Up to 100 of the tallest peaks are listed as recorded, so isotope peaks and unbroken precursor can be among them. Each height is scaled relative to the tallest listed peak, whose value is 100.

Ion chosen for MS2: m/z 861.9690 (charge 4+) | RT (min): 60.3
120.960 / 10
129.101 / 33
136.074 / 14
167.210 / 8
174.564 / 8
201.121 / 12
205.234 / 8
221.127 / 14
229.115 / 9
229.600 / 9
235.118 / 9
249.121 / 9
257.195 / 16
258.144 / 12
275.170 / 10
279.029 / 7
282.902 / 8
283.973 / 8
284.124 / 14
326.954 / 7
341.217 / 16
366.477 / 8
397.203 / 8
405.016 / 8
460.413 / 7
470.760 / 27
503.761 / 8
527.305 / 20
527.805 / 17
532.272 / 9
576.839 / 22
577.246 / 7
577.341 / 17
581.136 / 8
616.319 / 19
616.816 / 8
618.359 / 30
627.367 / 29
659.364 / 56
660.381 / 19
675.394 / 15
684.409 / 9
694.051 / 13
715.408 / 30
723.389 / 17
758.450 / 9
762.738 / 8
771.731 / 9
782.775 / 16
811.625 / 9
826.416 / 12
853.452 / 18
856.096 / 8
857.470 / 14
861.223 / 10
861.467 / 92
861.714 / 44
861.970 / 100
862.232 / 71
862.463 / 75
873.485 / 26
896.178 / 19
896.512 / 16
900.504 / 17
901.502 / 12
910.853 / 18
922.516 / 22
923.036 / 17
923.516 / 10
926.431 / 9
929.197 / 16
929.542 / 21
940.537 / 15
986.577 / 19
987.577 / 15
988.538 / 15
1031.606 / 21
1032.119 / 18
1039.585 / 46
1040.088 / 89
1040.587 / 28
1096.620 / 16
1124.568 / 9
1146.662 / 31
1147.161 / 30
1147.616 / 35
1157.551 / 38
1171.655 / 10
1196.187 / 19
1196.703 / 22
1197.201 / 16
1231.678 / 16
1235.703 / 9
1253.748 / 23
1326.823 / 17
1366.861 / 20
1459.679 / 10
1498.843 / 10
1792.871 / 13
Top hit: KKTDELPQLVTLPHPN(deam)LHGPEILDVPSTVQK (low, 55%); else KKTDELPQLVTLPHPNLHGPEILDVPSTVQK with an M+1 precursor (very low, 35%)
Source protein: Fibronectin (FN1, P02751) | Protein positions: 2080-2110 | Species: Homo sapiens
Fragment assignments (first sequence): 129.101 -> b2++; 257.195 -> b2; 258.144 -> y2-NH3; 275.170 -> y2; 284.124 -> int. GPE; 341.217 -> b3-NH3; 470.760 -> b8++; 527.305 -> b9++; 527.805 -> b9++ 13C; 576.839 -> b10++; 577.341 -> b10++ 13C; 618.359 -> b11-H2O++; 627.367 -> b11++; 659.364 -> y6; 675.394 -> b12-NH3++; 715.408 -> b6; 758.450 -> y7; 857.470 -> precursor-H2O++++; 873.485 -> y8; 910.853 -> y25+++; 922.516 -> b8-H2O; 923.516 -> b8-H2O 13C; 1235.703 -> b11-H2O

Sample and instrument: The sample was prepared from Homo sapiens. Proteins were proteolysed with trypsin. Precursors were fragmented using HCD.